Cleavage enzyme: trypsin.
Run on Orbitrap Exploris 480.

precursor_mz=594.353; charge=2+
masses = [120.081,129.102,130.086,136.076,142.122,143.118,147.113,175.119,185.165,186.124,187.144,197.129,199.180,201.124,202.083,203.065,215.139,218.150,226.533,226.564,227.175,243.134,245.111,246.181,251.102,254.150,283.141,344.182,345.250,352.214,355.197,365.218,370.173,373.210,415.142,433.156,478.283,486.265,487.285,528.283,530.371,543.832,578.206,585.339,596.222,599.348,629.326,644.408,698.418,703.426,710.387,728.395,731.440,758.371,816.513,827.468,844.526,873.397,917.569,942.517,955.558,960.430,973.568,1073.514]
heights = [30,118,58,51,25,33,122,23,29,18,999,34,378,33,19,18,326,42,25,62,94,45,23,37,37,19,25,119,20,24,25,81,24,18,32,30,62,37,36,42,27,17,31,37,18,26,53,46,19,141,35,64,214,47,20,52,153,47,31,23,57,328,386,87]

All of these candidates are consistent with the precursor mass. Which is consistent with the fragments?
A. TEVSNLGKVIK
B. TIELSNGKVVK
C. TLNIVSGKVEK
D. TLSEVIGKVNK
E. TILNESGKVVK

Pick B, TIELSNGKVVK.

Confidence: 99%
Fragment matches:
129.10	y(1)-H2O
130.09	y(1)-NH3
147.11	y(1)
186.12	GK internal
187.14	a(2)
197.13	b(2)-H2O
201.12	LS internal
202.08	SN internal
215.14	b(2)
243.13	IE internal
246.18	y(2)
344.18	b(3)
345.25	y(3)
478.28	y(9)-H2O++
487.29	y(9)++
530.37	y(5)
543.83	y(10)++
644.41	y(6)
731.44	y(7)
844.53	y(8)
942.52	b(9)
955.56	y(9)-H2O
973.57	y(9)